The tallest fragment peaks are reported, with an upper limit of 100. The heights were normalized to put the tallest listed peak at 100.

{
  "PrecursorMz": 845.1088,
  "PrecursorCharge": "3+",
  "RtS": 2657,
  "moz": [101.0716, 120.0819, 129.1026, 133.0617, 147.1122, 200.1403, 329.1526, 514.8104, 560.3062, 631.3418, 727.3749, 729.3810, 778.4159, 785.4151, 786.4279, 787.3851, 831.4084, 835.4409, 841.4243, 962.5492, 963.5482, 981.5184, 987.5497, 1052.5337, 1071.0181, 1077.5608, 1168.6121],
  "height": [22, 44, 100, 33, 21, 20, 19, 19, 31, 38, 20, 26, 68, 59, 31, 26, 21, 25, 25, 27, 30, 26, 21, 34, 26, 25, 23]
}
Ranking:
  AKIASGEQPVFDNVDALFAKLEGN (confidence 90%)
Mods: none; Error: +7.3 ppm; Species: Acididesulfobacillus acetoxydans; Neutral mass: 2532.305 Da
Peaks accounted for: 101.0716: Q immonium | 120.0819: F immonium | 133.0617: y1 | 200.1403: b2 | 560.3062: y5 | 631.3418: y6 | 778.4159: y7 | 785.4151: b8 | 962.5492: y9 | 963.5482: y9 iso1 | 1077.5608: y10

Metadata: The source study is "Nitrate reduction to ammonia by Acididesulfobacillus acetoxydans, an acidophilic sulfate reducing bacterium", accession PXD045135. The specimen is from Acididesulfobacillus acetoxydans. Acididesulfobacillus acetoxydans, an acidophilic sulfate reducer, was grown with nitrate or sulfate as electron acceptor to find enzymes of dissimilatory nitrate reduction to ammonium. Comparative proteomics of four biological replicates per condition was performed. Sample conditions: strain: DSM 29876; material: cells; medium: anoxic basal medium with glycerol and yeast extract; time: mid-exponential phase; treatment: sulfate as electron acceptor (20 mM sulfate). Digestion: trypsin. The fragmentation method was HCD, and the measurements were made on Orbitrap Exploris 480.